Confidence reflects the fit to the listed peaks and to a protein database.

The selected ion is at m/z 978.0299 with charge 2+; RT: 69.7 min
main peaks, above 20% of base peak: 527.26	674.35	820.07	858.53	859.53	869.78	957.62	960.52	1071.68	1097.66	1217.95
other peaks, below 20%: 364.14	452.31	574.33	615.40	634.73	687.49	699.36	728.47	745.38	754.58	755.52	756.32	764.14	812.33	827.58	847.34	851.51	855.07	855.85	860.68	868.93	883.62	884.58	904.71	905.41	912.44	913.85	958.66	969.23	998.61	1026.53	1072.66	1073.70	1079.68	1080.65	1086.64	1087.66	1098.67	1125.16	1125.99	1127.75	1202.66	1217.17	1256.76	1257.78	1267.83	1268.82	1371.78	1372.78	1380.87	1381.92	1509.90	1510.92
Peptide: ASLAQLDGLEVPLDSALSR
Est. probability: 0.90
Chemical formula: C84H143N23O30 | Error: +4.2 ppm | Intensity explained: 39% | Backbone bonds with an ion: 6 of 18 | Source protein: Phosphoheptose isomerase (gmhA, A0A1E7YQI3) | Residues: 15-33 | Species: Acidithiobacillus caldus | Precursor neutral mass: 1954.045 Da | Residues the ladder does not order: A1-L6, G8-L9, P12-S15, A16-R19
Ions assigned:
m/z 699.36: b7
m/z 728.47: a8
m/z 851.51: b9-18
m/z 858.53: y8
m/z 859.53: y8 isotope
m/z 957.62: y9
m/z 958.66: y9 isotope
m/z 969.23: precursor-18^2+
m/z 998.61: b10
m/z 1079.68: b11-18
m/z 1086.64: y10
m/z 1087.66: y10 isotope
m/z 1097.66: b11
m/z 1098.67: b11 isotope
m/z 1256.76: y12
m/z 1257.78: y12 isotope
m/z 1371.78: y13
m/z 1372.78: y13 isotope
m/z 1509.90: b15
m/z 1510.92: b15 isotope

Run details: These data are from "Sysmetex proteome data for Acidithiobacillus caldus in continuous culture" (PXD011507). Sample origin: Acidithiobacillus caldus. Recorded for this sample: strain: DSM 8584; genome: GCF_000175575.2; setting: axenic continuous culture, 38 °C; medium: Mackintosh basal salt medium with 5 mM potassium tetrathionate, pH 2.0. Digestion enzyme: trypsin. For these measurements the instrument was LTQ Orbitrap Elite and fragmentation was done by CID. Fragments were measured at unit resolution, so match them within 0.5 m/z.